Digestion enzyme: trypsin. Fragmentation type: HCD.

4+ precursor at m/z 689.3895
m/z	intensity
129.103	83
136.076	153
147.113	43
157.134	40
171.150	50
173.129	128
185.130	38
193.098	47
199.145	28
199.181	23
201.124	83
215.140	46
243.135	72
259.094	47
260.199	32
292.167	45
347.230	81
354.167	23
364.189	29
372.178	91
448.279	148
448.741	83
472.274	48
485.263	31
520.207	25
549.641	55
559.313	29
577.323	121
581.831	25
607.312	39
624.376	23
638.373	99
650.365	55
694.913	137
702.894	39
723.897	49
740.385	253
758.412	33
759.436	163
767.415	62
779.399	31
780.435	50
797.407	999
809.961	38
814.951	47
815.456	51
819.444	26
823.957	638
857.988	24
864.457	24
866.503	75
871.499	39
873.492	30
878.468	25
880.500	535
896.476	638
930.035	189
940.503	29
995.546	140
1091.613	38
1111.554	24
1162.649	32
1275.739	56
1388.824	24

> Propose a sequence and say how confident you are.
SLYKDKEKVAIIEELVVGYETSLK (confidence 99%)

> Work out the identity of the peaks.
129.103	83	y1-H2O
136.076	153	Y immonium
147.113	43	y1
157.134	40	AI-CO internal
171.150	50	VV-CO internal
173.129	128	a2
185.130	38	AI internal
193.098	47	unassigned
199.145	28	VV internal
199.181	23	unassigned
201.124	83	b2
215.140	46	IE-CO internal
243.135	72	IE internal
259.094	47	EE internal
260.199	32	y2
292.167	45	YK internal
347.230	81	y3
354.167	23	IEE-H2O internal
364.189	29	b3
372.178	91	IEE internal
448.279	148	y4
448.741	83	y8^2+
472.274	48	unassigned
485.263	31	IIEE internal
520.207	25	unassigned
549.641	55	b14^3+
559.313	29	y5-H2O
577.323	121	y5
581.831	25	b10^2+
607.312	39	b5
624.376	23	unassigned
638.373	99	b11^2+
650.365	55	unassigned
694.913	137	b12^2+
702.894	39	unassigned
723.897	49	unassigned
740.385	253	y6
758.412	33	unassigned
759.436	163	b13^2+
767.415	62	unassigned
779.399	31	y7-H2O
780.435	50	unassigned
797.407	999	y7
809.961	38	unassigned
814.951	47	b14-H2O^2+
815.456	51	b14-H2O^2+ M+1
819.444	26	unassigned
823.957	638	b14^2+
857.988	24	unassigned
864.457	24	b7
866.503	75	unassigned
871.499	39	b15-H2O^2+
873.492	30	y16-NH3^2+
878.468	25	y8-H2O
880.500	535	b15^2+
896.476	638	y8
930.035	189	b16^2+
940.503	29	unassigned
995.546	140	y9
1091.613	38	b9
1111.554	24	unassigned
1162.649	32	b10
1275.739	56	b11
1388.824	24	b12

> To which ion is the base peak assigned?
Peak m/z 797.407 -> y7: the last 7 residues (GYETSLK), charge 1+.